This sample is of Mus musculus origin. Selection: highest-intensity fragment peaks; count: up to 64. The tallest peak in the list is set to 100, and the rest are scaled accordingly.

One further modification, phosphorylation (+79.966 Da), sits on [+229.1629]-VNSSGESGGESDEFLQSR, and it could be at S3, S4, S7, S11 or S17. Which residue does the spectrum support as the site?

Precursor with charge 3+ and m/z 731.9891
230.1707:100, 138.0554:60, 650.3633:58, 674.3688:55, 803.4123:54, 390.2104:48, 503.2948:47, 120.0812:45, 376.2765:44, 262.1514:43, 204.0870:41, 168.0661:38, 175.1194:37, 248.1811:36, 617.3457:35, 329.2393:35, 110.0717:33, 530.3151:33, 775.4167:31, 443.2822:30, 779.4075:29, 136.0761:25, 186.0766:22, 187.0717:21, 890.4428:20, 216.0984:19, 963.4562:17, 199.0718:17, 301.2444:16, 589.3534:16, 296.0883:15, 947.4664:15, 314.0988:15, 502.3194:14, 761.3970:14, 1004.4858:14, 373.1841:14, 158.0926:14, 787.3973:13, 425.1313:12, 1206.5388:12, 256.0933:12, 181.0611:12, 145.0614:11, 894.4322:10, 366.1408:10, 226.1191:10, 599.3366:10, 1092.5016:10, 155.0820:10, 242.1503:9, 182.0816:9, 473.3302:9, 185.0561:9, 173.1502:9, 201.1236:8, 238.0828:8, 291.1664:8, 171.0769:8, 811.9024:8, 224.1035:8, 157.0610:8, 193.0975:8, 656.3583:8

Fits S11, not S7: b7 at 890.4428, b8 at 947.4664 and b9 at 1004.4858. The site that agrees with y3 at 390.2104, y4 at 503.2948 and y5 at 650.3633 is S11 and not S17. A fit to b4 at 617.3457, b5 at 674.3688 and b6 at 803.4123 is obtained with S11 and not with S4. Localized to S11: [+229.1629]-VNSSGESGGES[+79.9663]DEFLQSR.

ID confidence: 99%
What each peak is: F immonium 120.0812; int. SG 145.0614; y1-NH3 158.0926; y1 175.1194; int. GE 187.0717; int. QS 216.0984; intact tag 230.1707; int. LQ 242.1503; y2 262.1514; a1 301.2444; b1 329.2393; y3-NH3 373.1841; y3 390.2104; b2 443.2822; a3 502.3194; y4 503.2948; b3 530.3151; a4 589.3534; b4-H2O 599.3366; b4 617.3457; y5 650.3633; b5-H2O 656.3583; b5 674.3688; y6-H2O 761.3970; a6 775.4167; y6 779.4075; b6 803.4123; b7 890.4428; y7 894.4322; b8 947.4664; y8-H3PO4 963.4562; b9 1004.4858; y9-H3PO4 1092.5016; y11-H3PO4 1206.5388